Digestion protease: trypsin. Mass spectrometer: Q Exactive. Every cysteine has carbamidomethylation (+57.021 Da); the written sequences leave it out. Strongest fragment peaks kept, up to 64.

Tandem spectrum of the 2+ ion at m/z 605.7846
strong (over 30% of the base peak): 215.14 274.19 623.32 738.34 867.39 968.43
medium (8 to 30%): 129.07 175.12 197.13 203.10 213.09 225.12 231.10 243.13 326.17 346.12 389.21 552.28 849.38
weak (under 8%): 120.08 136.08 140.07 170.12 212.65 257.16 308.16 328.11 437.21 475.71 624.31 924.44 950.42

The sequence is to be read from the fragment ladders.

Precursor m/z 605.7846, charge 2+, neutral mass 1209.555 Da.

y ions in order from the C-terminus, measured from water plus a proton (19.018):
y1 175.12: +156.10 = R
y2 274.19: +99.07 = V
y3 389.21: +115.02 = D
y4 552.28: +163.07 = Y
y5 623.32: +71.04 = A
y6 738.34: +115.02 = D
y7 867.39: +129.05 = E
y8 968.43: +101.04 = T
MH+ exceeds the last y ion by 242.13, corresponding to possibly E + L/I, or K + N

That gives [242.13 Da]TEDAYDVR; these steps do not settle the rest.

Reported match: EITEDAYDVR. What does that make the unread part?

EI weighs 242.127, for the gap of 242.13.
Whole peptide: calculated 1209.551 Da, measured 1209.555.

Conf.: secure
Peaks accounted for: 175.12 y1 | 274.19 y2 | 389.21 y3 | 552.28 y4 | 623.32 y5 | 738.34 y6 | 867.39 y7 | 968.43 y8 | 243.13 b2 | 257.16 y2-NH3 | 849.38 y7-H2O | 950.42 y8-H2O | 475.71 y8-H2O^2 | 225.12 b2-H2O | 326.17 b3-H2O | 215.14 a2 | 203.10 internal TE-CO | 213.09 internal TE-H2O | 231.10 internal TE | 346.12 internal TED | 136.08 imm(Y)